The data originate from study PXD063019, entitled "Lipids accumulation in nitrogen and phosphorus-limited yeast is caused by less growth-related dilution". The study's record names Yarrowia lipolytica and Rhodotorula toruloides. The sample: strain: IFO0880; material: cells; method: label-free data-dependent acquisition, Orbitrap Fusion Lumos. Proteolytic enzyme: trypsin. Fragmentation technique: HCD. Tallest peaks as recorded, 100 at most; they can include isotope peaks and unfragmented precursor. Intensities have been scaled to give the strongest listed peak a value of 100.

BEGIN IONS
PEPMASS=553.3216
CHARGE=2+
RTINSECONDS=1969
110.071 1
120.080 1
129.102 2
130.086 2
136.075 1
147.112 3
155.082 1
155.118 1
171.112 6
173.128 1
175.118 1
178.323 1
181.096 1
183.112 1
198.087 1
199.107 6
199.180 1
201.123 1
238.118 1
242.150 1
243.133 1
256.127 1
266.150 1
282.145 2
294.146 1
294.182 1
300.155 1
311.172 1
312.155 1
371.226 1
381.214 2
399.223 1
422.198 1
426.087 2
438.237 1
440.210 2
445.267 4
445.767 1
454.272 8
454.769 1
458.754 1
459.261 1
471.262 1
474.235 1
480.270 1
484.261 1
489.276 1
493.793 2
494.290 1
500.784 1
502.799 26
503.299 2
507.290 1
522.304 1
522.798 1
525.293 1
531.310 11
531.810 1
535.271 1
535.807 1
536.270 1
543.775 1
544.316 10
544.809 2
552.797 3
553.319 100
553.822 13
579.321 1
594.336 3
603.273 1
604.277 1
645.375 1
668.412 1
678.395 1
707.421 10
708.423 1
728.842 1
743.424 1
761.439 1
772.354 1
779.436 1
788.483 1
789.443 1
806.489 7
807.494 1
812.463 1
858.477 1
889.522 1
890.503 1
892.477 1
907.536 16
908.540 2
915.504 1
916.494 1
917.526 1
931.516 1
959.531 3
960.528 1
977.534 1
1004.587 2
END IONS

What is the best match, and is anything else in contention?
TPTVIRSGFK 0.99

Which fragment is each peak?
120.08: imm(F); 129.10: y1-H2O; 130.09: y1-NH3; 147.11: y1; 171.11: a2; 173.13: int. TV-CO; 181.10: b2-H2O; 183.11: int. TV-H2O; 199.11: b2; 201.12: int. TV; 282.15: b3-H2O; 294.18: y2; 300.16: b3; 371.23: a4; 381.21: b4-H2O; 399.22: b4; 438.24: y4; 445.27: y8-H2O++; 445.77: y8-H2O++ isotope; 454.27: y8++; 471.26: b9-H2O++; 480.27: b9++; 493.79: y9-H2O++; 502.80: y9++; 503.30: y9++ isotope; 544.32: p-H2O++; 544.81: p-NH3++; 553.32: p++; 553.82: p++ isotope; 594.34: y5; 668.41: b6; 707.42: y6; 708.42: y6 isotope; 788.48: y7-H2O; 806.49: y7; 807.49: y7 isotope; 812.46: b8; 889.52: y8-H2O; 890.50: y8-NH3; 907.54: y8; 908.54: y8 isotope; 959.53: b9; 960.53: b9 isotope; 1004.59: y9